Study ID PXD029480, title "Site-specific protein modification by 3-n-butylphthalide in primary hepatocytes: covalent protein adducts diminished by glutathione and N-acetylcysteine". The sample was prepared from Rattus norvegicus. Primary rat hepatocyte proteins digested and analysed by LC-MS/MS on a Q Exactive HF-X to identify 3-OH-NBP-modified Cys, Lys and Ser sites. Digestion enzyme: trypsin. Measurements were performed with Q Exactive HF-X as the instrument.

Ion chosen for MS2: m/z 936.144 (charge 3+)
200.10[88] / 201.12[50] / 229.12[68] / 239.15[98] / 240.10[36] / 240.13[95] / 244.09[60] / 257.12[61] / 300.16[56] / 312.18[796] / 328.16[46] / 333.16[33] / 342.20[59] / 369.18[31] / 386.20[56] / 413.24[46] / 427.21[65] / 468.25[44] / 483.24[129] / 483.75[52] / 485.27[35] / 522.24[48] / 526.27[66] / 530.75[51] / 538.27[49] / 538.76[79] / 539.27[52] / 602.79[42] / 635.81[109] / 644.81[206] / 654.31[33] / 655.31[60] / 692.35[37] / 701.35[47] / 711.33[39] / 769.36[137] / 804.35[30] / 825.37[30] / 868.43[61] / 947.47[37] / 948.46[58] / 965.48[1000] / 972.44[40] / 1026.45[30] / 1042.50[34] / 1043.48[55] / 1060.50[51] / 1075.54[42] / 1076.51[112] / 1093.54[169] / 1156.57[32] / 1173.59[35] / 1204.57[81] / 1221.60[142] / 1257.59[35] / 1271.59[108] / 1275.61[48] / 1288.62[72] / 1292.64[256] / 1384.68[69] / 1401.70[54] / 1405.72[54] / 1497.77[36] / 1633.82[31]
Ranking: {"QKEVNENFAIDLIAQQPVNEVDHR": "99%"}
Calculated monoisotopic mass: 2805.4046 Da; Explained intensity: 91%; Bonds covered: 18 of 23; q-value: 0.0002; Protein: NADH dehydrogenase [ubiquinone] iron-sulfur protein 6, mitochondrial (Ndufs6, M0RAX2); Species: Rattus norvegicus; Neutral mass: 2805.410 Da
Annotation: 239.15 b2-H2O; 240.13 b2-NH3; 244.09 internal-NE; 300.16 b5²⁺; 312.18 y2; 328.16 y5²⁺; 342.20 internal-IDL; 369.18 b3-NH3; 386.20 b3; 413.24 internal-AIDL; 427.21 y3; 468.25 b4-NH3; 483.24 y8²⁺; 485.27 b4; 522.24 b9-NH3²⁺; 526.27 y4; 530.75 b9²⁺; 538.27 y9-H2O²⁺; 538.76 y9-NH3²⁺; 602.79 y10-NH3²⁺; 635.81 b11-H2O²⁺; 644.81 b11²⁺; 654.31 internal-PVNEVD; 655.31 y5; 692.35 b12-H2O²⁺; 701.35 b12²⁺; 711.33 b6-NH3; 769.36 y6; 825.37 b7-NH3; 868.43 y7; 947.47 y8-H2O; 948.46 y8-NH3; 965.48 y8; 972.44 b8-NH3; 1042.50 b9-H2O; 1043.48 b9-NH3; 1060.50 b9; 1075.54 y9-H2O; 1076.51 y9-NH3; 1093.54 y9; 1156.57 b10-NH3; 1173.59 b10; 1204.57 y10-NH3; 1221.60 y10; 1271.59 b11-NH3; 1275.61 y22²⁺; 1288.62 b11; 1292.64 y11; 1384.68 b12-NH3; 1401.70 b12; 1405.72 y12; 1497.77 b13-NH3; 1633.82 y14